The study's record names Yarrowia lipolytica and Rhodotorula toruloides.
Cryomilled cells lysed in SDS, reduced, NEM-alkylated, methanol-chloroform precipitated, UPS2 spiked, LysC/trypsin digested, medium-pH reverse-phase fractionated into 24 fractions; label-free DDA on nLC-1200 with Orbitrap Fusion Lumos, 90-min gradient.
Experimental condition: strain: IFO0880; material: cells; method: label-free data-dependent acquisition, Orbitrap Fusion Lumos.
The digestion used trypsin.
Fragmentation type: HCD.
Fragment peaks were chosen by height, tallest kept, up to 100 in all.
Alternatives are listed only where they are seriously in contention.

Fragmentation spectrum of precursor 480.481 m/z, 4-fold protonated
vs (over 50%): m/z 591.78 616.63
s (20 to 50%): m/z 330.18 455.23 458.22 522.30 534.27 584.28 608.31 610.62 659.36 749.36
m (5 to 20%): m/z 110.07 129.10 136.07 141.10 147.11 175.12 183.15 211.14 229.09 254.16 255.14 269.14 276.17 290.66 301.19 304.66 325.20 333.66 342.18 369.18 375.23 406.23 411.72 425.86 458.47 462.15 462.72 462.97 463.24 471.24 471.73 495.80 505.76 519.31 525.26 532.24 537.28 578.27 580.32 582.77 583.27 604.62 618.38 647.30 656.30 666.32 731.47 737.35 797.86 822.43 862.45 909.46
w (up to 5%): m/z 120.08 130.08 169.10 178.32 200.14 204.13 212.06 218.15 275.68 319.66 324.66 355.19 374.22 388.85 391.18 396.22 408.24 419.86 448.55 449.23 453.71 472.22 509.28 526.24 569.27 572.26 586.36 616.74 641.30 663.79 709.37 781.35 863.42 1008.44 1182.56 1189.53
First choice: APRPGEEN[+0.9840]GTSYHFVTR (prob. 99%)
Intensity explained: 61% | Cleavages seen: 14 of 16 | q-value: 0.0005 | Precursor neutral mass: 1917.895 Da | Order not fixed by the main ion series: P4-E6
Interpreted peaks:
175.12 y1
276.17 y2
375.23 y3
522.30 y4
659.36 y5
330.18 y5(2+)
822.43 y6
411.72 y6(2+)
909.46 y7
455.23 y7(2+)
505.76 y8(2+)
534.27 y9(2+)
1182.56 y10
591.78 y10(2+)
656.30 y11(2+)
797.86 y14(2+)
532.24 y14(3+)
584.28 y15(3+)
616.63 y16(3+)
462.72 y16(4+)
169.10 b2
325.20 b3
608.31 b6
304.66 b6(2+)
737.35 b7
369.18 b7(2+)
525.26 y9-18(2+)
582.77 y10-18(2+)
583.27 y10-17(2+)
647.30 y11-18(2+)
141.10 a2
580.32 a6
709.37 a7
254.16 int PR
408.24 int PRPG
537.28 int PRPGE
666.32 int PRPGEE
110.07 imm(H)
120.08 imm(F)
136.07 imm(Y)
462.97 y16(4+)+i